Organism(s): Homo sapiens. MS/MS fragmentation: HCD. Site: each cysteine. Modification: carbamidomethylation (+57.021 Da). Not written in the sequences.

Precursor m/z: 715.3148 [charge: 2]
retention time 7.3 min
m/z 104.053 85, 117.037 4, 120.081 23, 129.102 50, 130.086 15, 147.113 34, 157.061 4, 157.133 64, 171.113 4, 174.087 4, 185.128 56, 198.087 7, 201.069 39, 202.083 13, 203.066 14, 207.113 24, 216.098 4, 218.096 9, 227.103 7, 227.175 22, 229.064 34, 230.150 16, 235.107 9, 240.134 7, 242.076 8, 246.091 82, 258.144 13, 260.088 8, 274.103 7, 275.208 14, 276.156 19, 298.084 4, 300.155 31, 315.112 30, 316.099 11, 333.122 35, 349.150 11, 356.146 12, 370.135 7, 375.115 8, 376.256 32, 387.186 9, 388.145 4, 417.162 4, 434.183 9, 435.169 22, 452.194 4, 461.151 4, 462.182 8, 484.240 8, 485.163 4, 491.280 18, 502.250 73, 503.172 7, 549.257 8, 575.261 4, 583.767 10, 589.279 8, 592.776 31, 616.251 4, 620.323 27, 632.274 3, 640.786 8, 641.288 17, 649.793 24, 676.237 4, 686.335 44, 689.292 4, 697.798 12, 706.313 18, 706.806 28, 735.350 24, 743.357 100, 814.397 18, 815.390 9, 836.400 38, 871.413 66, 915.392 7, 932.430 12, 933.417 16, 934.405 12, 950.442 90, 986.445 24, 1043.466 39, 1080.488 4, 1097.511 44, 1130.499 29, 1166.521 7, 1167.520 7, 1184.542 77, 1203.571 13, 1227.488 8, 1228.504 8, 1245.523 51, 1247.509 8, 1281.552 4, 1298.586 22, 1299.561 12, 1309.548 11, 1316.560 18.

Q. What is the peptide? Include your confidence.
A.
  MNSFNTDEDTKK - confident, 99%

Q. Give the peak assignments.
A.
950.442: y8
104.053: imm(M)
246.091: b2
1184.542: y10
129.102: y1-H2O
1097.511: y9
836.400: y7
333.122: b3
147.113: y1
229.064: b2-NH3
376.256: y3
592.776: y10^2
315.112: b3-H2O
706.806: precursor-NH3^2
620.323: y5
207.113: internal-SF-CO
649.793: y11^2
735.350: y6
120.081: imm(F)
1298.586: y11
491.280: y4
706.313: precursor-H2O^2
641.288: y11-NH3^2
933.417: y8-NH3
230.150: internal-TK
130.086: y1-NH3
275.208: y2
202.083: internal-NS
932.430: y8-H2O
316.099: b3-NH3
349.150: internal-NSF
583.767: y10-H2O^2
235.107: internal-SF
218.096: a2
640.786: y11-H2O^2
462.182: b4-H2O
549.257: y9^2
1167.520: y10-NH3
1166.521: y10-H2O
198.087: internal-NT-H2O
1281.552: y11-NH3
216.098: internal-NT
1080.488: y9-NH3
174.087: internal-NS-CO
461.151: internal-TDED

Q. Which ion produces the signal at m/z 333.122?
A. The annotation at m/z 333.122 is b3, which stands for the first 3 residues (MNS), charge 1+.

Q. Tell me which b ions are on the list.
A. b2 and b3.

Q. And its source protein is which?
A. UTP--glucose-1-phosphate uridylyltransferase (UGP2, Q16851), residues 162 to 173.